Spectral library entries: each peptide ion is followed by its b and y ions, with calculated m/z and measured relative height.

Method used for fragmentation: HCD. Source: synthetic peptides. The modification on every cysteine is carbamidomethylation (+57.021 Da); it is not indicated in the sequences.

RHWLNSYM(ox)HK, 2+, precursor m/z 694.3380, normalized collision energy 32
147.113 / 519 = y(1); 284.172 / 999 = y(2); 294.167 / 213 = b(2); 397.706 / 346 = b(6)(2+); 431.207 / 213 = y(3); 552.756 / 320 = b(8)(2+); 593.331 / 253 = b(4); 621.285 / 253 = b(9)(2+); 794.406 / 346 = b(6); 795.345 / 186 = y(6);
957.469 / 533 = b(7); 1104.504 / 839 = b(8)

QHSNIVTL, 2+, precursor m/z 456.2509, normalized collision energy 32
132.102 / 769 = y(1); 233.150 / 889 = y(2); 266.125 / 170 = b(2); 390.704 / 80 = b(7)(2+); 467.200 / 280 = b(4); 580.284 / 639 = b(5); 679.352 / 210 = b(6); 780.400 / 999 = b(7)

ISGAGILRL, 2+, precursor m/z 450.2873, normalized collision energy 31
132.102 / 30 = y(1); 201.123 / 140 = b(2); 258.145 / 40 = b(3); 401.287 / 80 = y(3); 514.371 / 40 = y(4); 571.393 / 240 = y(5); 642.430 / 90 = y(6); 699.451 / 619 = y(7); 768.473 / 40 = b(8); 786.483 / 999 = y(8)

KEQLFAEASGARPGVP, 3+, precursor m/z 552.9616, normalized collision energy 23
116.071 / 579 = y(1); 215.139 / 20 = y(2); 258.145 / 10 = b(2); 359.200 / 30 = b(6)(2+); 369.213 / 30 = y(4); 370.706 / 40 = y(8)(2+); 386.203 / 10 = b(3); 406.225 / 30 = y(9)(2+); 423.721 / 80 = b(7)(2+); 459.240 / 70 = b(8)(2+);
499.287 / 60 = b(4); 502.756 / 50 = b(9)(2+); 531.267 / 20 = b(10)(2+); 596.352 / 70 = y(6); 644.836 / 110 = b(12)(2+); 646.356 / 70 = b(5); 653.373 / 240 = y(7); 717.393 / 80 = b(6); 721.873 / 90 = b(14)(2+); 740.405 / 210 = y(8);
771.407 / 999 = b(15)(2+); 811.442 / 80 = y(9); 846.436 / 160 = b(7); 917.473 / 70 = b(8)

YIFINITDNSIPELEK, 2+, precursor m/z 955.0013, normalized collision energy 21
147.113 / 40 = y(1); 276.155 / 70 = y(2); 277.155 / 180 = b(2); 389.239 / 50 = y(3); 424.223 / 290 = b(3); 518.282 / 20 = y(4); 537.307 / 100 = b(4); 615.335 / 999 = y(5); 651.350 / 130 = b(5); 686.851 / 20 = y(12)(2+);
728.419 / 60 = y(6); 743.393 / 30 = y(13)(2+); 764.434 / 170 = b(6); 815.451 / 40 = y(7); 816.928 / 160 = y(14)(2+); 865.482 / 40 = b(7); 929.494 / 60 = y(8); 980.509 / 30 = b(8); 1044.521 / 110 = y(9); 1094.552 / 30 = b(9);
1145.568 / 500 = y(10); 1181.584 / 50 = b(10); 1258.652 / 140 = y(11); 1294.668 / 130 = b(11); 1372.695 / 280 = y(12); 1485.780 / 80 = y(13); 1632.848 / 70 = y(14); 1633.847 / 60 = b(14)

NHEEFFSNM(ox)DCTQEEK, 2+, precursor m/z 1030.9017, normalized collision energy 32
147.113 / 80 = y(1); 252.109 / 999 = b(2); 276.155 / 110 = y(2); 381.152 / 390 = b(3); 405.198 / 50 = y(3); 510.194 / 290 = b(4); 533.257 / 60 = y(4); 634.304 / 120 = y(5); 657.263 / 210 = b(5); 794.335 / 220 = y(6);
804.331 / 170 = b(6); 891.363 / 100 = b(7); 909.362 / 90 = y(7); 973.880 / 60 = y(15)(2+); 1005.406 / 60 = b(8); 1056.397 / 60 = y(8); 1170.440 / 50 = y(9); 1257.472 / 180 = y(10); 1267.468 / 30 = b(10); 1404.541 / 110 = y(11);
1551.609 / 40 = y(12); 1680.652 / 50 = y(13); 1809.694 / 30 = y(14)

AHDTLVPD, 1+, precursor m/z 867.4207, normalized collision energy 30
209.103 / 270 = b(2); 324.130 / 210 = b(3); 330.166 / 80 = y(3); 425.178 / 330 = b(4); 538.262 / 799 = b(5); 637.330 / 999 = b(6)

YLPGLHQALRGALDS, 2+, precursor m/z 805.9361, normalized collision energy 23
277.155 / 40 = b(2); 534.283 / 20 = y(10)(2+); 544.313 / 20 = b(5); 618.321 / 10 = y(6); 639.359 / 30 = b(12)(2+); 667.862 / 999 = y(13)(2+); 681.372 / 20 = b(6); 695.901 / 60 = b(13)(2+); 724.404 / 30 = y(14)(2+); 753.415 / 120 = b(14)(2+);
802.442 / 20 = y(8); 809.430 / 10 = b(7); 930.500 / 20 = y(9); 1067.559 / 30 = y(10); 1334.718 / 30 = y(13)

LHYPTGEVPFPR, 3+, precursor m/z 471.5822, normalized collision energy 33
175.119 / 60 = y(1); 251.150 / 170 = b(2); 258.650 / 220 = y(4)(2+); 272.172 / 210 = y(2); 414.214 / 320 = b(3); 419.240 / 110 = y(3); 516.293 / 999 = y(4); 612.314 / 20 = b(5); 615.361 / 40 = y(5); 669.336 / 60 = b(6);
798.378 / 220 = b(7); 897.446 / 10 = b(8)